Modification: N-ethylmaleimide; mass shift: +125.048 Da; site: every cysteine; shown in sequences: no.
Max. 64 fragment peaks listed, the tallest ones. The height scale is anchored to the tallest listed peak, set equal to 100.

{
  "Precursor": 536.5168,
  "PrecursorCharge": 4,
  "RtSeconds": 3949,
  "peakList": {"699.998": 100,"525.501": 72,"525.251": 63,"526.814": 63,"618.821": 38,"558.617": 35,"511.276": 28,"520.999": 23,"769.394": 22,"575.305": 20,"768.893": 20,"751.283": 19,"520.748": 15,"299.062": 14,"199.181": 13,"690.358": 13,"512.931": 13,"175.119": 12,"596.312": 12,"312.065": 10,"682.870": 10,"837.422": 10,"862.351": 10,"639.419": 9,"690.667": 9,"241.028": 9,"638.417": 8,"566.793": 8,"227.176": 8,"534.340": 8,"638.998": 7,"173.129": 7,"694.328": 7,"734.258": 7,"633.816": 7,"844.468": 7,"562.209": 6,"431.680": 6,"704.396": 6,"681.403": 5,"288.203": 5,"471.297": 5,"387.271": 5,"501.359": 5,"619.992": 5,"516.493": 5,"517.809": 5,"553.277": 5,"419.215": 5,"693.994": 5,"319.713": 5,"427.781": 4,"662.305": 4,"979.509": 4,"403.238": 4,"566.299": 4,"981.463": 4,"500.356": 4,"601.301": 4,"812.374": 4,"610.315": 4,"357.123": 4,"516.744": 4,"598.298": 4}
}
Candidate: CGAIHGDKSQSERDFVLR
Probability correct: 0.99
Formula: C90H143N29O30S
Monoisotopic mass: 2142.0276 Da
Precursor error: +4.9 ppm
Bond coverage: 14 of 17
Order taken from the database: G6-D7, S11-E12, R13-D14
Matched peaks: 175.119 y1, 288.203 y2, 357.123 b3, 387.271 y3, 403.238 y6^2+, 511.276 y8^2+, 512.931 y13^3+, 534.340 y4, 558.617 y14^3+, 566.299 y9-H2O^2+, 566.793 y9-NH3^2+, 575.305 y9^2+, 596.312 y15^3+, 618.821 y10^2+, 619.992 y16^3+, 638.998 y17^3+, 682.870 y11^2+, 768.893 y13^2+, 769.394 y13^2+ M+1, 837.422 y14^2+

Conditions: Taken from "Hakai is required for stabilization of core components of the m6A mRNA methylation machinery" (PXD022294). Origin (species): Drosophila melanogaster. Digestion: trypsin. The peptide ions were fragmented by HCD; the mass spectrometer was Q Exactive Plus.